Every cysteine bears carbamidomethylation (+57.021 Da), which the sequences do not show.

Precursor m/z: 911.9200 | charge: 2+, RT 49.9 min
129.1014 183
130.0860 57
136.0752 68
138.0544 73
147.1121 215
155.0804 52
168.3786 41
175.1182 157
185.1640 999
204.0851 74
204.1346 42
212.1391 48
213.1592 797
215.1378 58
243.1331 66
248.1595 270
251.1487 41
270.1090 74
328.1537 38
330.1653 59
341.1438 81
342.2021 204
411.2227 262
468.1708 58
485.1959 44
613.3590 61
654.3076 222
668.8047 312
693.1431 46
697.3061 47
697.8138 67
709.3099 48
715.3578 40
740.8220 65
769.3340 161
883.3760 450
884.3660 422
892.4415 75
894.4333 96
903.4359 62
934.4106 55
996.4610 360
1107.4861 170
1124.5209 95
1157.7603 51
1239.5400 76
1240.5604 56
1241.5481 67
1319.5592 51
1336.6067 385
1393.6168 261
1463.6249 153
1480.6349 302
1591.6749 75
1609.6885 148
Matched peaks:
* 185.1640 = a2
* 213.1592 = b2
* 883.3760 = y7
* 1336.6067 = y11
* 996.4610 = y8
* 668.8047 = y11²⁺
* 1480.6349 = y13
* 248.1595 = y2
* 411.2227 = y3
* 1393.6168 = y12
* 654.3076 = y5
* 147.1121 = y1
* 342.2021 = b3
* 129.1014 = y1-H2O
* 1107.4861 = y9-NH3
* 769.3340 = y6
* 1463.6249 = y13-NH3
* 1609.6885 = y14
* 1124.5209 = y9
* 341.1438 = internal PDQ
* 1239.5400 = y10
* 1591.6749 = y14-H2O
* 270.1090 = internal GPD
* 136.0752 = Y immonium
* 697.8138 = y12²⁺ M+1
* 243.1331 = internal IE
* 740.8220 = y13²⁺
* 330.1653 = internal IES
* 215.1378 = internal IE-CO
* 130.0860 = y1-NH3
* 155.0804 = internal GP
* 1319.5592 = y11-NH3
* 697.3061 = y12²⁺
Plausible peptides:
- VIESGPDQLNDNEYTK at M+1 [0.90]
Modifications: none | Elemental formula: C77H120N20O31 | Calculated mass: 1820.8428 Da | Explained intensity: 80% | From protein: [Pyruvate dehydrogenase [acetyl-transferring]]-phosphatase 1, mitochondrial (PDP1, Q9P0J1) | Taxon: Homo sapiens | Precursor neutral mass: 1821.825 Da (M+1 peak) | Residues whose order the peaks leave open: V1-I2, N12-E13

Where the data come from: organism=Homo sapiens. Sample details: material: cultured cells; medium: RPMI 1640 with 10% fetal calf serum. Digested with trypsin. The data were collected using HCD fragmentation.